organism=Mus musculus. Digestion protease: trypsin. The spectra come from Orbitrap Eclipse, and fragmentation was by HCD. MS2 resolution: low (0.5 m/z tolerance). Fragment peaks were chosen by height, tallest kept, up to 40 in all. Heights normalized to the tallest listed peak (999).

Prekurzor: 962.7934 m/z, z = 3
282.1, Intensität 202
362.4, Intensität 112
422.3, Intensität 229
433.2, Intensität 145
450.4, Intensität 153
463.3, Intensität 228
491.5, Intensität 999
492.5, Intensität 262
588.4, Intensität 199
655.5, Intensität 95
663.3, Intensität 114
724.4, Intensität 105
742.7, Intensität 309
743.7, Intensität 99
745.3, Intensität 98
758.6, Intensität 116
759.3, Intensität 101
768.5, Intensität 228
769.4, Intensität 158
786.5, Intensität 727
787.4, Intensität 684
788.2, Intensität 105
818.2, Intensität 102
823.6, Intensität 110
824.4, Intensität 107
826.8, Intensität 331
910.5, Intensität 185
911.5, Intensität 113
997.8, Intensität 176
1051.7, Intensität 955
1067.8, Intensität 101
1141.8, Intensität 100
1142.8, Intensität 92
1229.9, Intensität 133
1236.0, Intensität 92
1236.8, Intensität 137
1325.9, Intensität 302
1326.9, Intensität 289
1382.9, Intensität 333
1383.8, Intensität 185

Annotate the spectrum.
463.3 = y5, 823.6 = y9, 910.5 = y10, 997.8 = y11, 1141.8 = y13, 1325.9 = y15, 663.3 = y15²⁺, 1382.9 = y16, 742.7 = y17²⁺, 826.8 = y19²⁺, 362.4 = b1, 491.5 = b2, 588.4 = b3, 786.5 = b5, 1067.8 = b8, 1236.0 = b10, 768.5 = b5-H2O, 758.6 = a5, 492.5 = b2 isotope, 911.5 = y10 isotope, 1142.8 = y13 isotope, 1326.9 = y15 isotope, 1383.8 = y16 isotope

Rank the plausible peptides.
[TMTpro]-GEPPTPPSPAPATGPSGSSSGSSEGSSGR, 99%

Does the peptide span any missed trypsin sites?
No site was missed.

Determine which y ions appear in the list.
y5, y9, y10, y11, y13, y15, y16, y17 and y19.

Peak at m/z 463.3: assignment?
m/z 463.3 is labelled y5, which refers to the last 5 residues (GSSGR), charge 1+.